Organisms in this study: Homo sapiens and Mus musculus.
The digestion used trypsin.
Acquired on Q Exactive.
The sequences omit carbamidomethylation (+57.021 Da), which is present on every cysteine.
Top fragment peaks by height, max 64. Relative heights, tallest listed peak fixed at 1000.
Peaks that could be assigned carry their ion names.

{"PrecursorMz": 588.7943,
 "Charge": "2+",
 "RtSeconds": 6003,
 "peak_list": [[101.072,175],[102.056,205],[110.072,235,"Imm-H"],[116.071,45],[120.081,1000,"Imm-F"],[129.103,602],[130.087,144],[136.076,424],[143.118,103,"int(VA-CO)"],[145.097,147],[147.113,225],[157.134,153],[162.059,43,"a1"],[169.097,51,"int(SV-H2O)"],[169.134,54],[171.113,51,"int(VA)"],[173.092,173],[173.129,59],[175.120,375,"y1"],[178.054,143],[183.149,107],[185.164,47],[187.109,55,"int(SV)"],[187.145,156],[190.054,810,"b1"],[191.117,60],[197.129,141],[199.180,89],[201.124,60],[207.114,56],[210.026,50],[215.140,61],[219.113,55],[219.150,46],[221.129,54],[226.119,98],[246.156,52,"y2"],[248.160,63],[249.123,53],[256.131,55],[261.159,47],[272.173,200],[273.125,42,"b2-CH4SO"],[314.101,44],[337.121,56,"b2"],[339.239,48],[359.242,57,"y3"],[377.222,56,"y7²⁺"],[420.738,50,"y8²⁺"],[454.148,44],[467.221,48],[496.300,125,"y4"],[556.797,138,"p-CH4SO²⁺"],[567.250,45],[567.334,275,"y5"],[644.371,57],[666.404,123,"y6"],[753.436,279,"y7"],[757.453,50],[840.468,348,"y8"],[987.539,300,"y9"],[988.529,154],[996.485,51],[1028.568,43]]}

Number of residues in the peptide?
Peptide length = 10 residues.

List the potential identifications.
(ac)-M(ox)FSSVAHLAR
Probability: 99%
Next best: none

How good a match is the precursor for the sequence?
That is an error of -1.4 ppm, since the calculated m/z is 588.7951.

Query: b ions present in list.
b1 and b2.

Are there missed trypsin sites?
None were missed.